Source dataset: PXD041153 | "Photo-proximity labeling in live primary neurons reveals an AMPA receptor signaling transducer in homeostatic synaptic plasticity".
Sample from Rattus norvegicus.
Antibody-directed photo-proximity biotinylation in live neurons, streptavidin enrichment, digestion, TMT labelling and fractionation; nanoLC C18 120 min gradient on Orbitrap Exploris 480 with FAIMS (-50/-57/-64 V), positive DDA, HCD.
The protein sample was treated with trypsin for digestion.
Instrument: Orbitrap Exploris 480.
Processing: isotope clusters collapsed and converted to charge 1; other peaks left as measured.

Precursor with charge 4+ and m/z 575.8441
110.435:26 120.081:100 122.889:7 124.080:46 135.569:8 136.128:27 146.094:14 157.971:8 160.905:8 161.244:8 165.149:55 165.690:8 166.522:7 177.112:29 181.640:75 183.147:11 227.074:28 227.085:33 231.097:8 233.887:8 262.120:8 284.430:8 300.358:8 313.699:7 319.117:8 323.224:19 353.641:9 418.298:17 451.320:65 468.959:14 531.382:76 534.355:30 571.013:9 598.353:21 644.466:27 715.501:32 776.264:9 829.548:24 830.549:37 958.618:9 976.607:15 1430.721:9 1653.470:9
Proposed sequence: (+304.21)-ILLANFLAQTEALM(+15.99)K(+304.21)
Estimated confidence: 99%
Other possibilities: none close
Chemical formula: C93[13C]14H180N20[15N]4O28S; Calculated monoisotopic mass: 2299.3471 Da; Precursor error: +0.1 ppm; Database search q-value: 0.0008; Protein: Glucose-6-phosphate isomerase (Gpi, Q6P6V0); Location: 424-438; Precursor neutral mass: 2299.347 Da
Marked peaks: 120.081 F immonium; 418.298 b1; 451.320 y1; 531.382 b2; 534.355 y2-CH4SO; 598.353 y2; 644.466 b3; 715.501 b4; 829.548 b5; 976.607 b6